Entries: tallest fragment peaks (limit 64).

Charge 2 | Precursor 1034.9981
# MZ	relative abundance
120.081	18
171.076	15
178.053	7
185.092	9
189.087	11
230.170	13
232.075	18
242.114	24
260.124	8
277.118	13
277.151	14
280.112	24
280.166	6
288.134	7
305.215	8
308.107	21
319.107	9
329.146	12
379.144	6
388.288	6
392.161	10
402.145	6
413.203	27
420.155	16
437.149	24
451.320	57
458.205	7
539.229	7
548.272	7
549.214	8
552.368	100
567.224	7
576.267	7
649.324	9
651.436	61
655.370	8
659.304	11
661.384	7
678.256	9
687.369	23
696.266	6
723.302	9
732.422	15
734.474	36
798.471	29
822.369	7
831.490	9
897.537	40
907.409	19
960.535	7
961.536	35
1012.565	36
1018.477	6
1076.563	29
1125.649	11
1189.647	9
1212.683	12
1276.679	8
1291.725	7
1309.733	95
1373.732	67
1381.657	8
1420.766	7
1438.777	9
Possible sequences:
- TSAC(+57.02)FEPSLDYM(+15.99)VTK(+304.21) (confident)
Mods: carbamidomethylation on C4, oxidation on M12 and a TMTpro tag on K15
Monoisotopic mass: 2067.9818 Da
Error: -0.1 ppm
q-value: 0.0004
Source protein: Carbamoyl-phosphate synthase [ammonia], mitochondrial (Cps1, Q8C196)
Position in protein: 758-772
Taxon: Mus musculus
Precursor neutral mass: 2067.982 Da
Interpreted peaks:
* 552.368 = y2
* 1309.733 = y9-CH4SO
* 1373.732 = y9
* 651.436 = y3
* 451.320 = y1
* 897.537 = y5-CH4SO
* 734.474 = y4-CH4SO
* 1012.565 = y6-CH4SO
* 961.536 = y5
* 798.471 = y4
* 1076.563 = y6
* 413.203 = internal PSLD
* 280.112 = internal C(+57.02)F-CO
* 242.114 = b3-H2O
* 437.149 = internal C(+57.02)FE
* 687.369 = y9^2+
* 308.107 = internal C(+57.02)F
* 120.081 = imm. F
* 232.075 = internal AC(+57.02)
* 420.155 = b4
* 171.076 = b2-H2O
* 277.118 = internal FE
* 1212.683 = y8-CH4SO
* 1125.649 = y7-CH4SO
* 189.087 = b2
* 392.161 = a4
* 319.107 = internal SAC(+57.02)
* 1438.777 = y10-CH4SO
* 185.092 = internal PS
* 678.256 = b6-H2O
* 723.302 = internal PSLDYM(+15.99)
* 1189.647 = y7
* 305.215 = cleaved tag
* 1276.679 = y8
* 549.214 = b5-H2O
* 260.124 = b3
* 655.370 = y9-CH4SO^2+
* 539.229 = a5
* 567.224 = b5
* 576.267 = internal PSLDY
* 402.145 = b4-H2O
* 696.266 = b6
* 379.144 = internal AC(+57.02)F

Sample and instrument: Species in the dataset: Acyrthosiphon pisum and Mus musculus. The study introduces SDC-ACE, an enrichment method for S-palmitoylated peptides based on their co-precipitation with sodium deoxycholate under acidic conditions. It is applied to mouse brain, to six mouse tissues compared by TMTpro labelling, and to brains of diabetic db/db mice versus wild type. Digestion protease: trypsin. The data were collected using HCD fragmentation.